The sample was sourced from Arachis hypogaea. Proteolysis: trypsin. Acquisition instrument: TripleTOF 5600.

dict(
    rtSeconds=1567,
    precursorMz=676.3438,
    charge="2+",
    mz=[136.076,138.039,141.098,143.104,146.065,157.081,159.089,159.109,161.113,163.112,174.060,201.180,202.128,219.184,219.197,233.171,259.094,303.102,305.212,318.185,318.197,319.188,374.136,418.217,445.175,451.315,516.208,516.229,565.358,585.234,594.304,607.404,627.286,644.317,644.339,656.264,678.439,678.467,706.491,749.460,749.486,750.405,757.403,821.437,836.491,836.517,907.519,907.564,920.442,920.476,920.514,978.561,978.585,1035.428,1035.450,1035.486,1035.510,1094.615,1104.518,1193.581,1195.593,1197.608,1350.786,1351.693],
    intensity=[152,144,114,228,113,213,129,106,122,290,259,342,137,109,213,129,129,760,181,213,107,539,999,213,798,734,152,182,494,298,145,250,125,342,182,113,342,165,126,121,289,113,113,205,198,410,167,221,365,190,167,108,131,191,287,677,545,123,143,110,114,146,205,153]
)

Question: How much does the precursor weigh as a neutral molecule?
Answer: (m/z − 1.00728) × 2 = 1350.673 Da.

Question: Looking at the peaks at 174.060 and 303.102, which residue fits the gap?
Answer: The distance between the peaks is 129.042, which fits the residue mass of glutamate (E), 129.043.

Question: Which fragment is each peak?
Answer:
  451.315 y1 +K(itraq8)
  565.358 y2 +N
  678.439 y3 +L
  749.486 y4 +A
  836.517 y5 +S
  907.564 y6 +A
  978.585 y7 +A
  174.060 b1 +(ac)-M
  303.102 b2 +E
  374.136 b3 +A
  445.175 b4 +A
  516.208 b5 +A
  585.234 b6-H2O
  656.264 b7-H2O
  146.065 a1
  305.212 intact tag

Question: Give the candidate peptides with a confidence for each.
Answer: {"(ac)-MEAAASALNK(itraq8)": "confident"}

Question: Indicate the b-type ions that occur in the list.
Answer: b1, b2, b3, b4 and b5.